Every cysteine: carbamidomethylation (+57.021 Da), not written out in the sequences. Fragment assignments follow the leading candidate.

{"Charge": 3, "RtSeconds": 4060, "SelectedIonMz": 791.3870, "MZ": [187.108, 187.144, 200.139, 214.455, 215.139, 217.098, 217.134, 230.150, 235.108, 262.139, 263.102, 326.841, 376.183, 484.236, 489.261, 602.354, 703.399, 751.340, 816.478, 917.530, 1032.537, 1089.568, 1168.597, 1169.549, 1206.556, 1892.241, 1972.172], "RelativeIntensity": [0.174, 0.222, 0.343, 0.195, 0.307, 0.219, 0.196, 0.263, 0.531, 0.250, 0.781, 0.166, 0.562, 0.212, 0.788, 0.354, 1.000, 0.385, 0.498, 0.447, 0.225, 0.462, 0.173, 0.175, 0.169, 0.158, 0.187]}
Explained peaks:
187.144 → int(TI-CO)
215.139 → int(TI)
230.150 → int(TK)
235.108 → a2
262.139 → y2
263.102 → b2
376.183 → y3
489.261 → y4
602.354 → y5
703.399 → y6
751.340 → b6
816.478 → y7
917.530 → y8
1032.537 → y9
1089.568 → y10
1169.549 → b10
Suggested sequence: FDVTKCPFSSNGDTITLLNDK (0.99)
PTMs: only the fixed ones; Calculated monoisotopic mass: 2371.1366 Da; Share of listed intensity explained: 77%; Backbone bonds with an ion: 12 of 20; Protein: LTD domain-containing protein (ASPBRDRAFT_61553, A0A1L9V2F2); Residues whose order the peaks leave open: F1-D2, V3-C6, P7-S10, D20-K21

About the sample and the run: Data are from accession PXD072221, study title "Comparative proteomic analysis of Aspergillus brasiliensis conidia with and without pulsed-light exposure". Species of origin: Aspergillus brasiliensis CBS 101740. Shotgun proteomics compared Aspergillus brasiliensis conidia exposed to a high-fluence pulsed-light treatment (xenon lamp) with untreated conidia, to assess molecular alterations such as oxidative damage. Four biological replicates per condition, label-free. Sample details: strain: CBS 101740; material: conidia; treatment: pulsed light; dose: 1.24 J/cm2. Peptides were produced with trypsin as the protease. The data come from Q Exactive HF.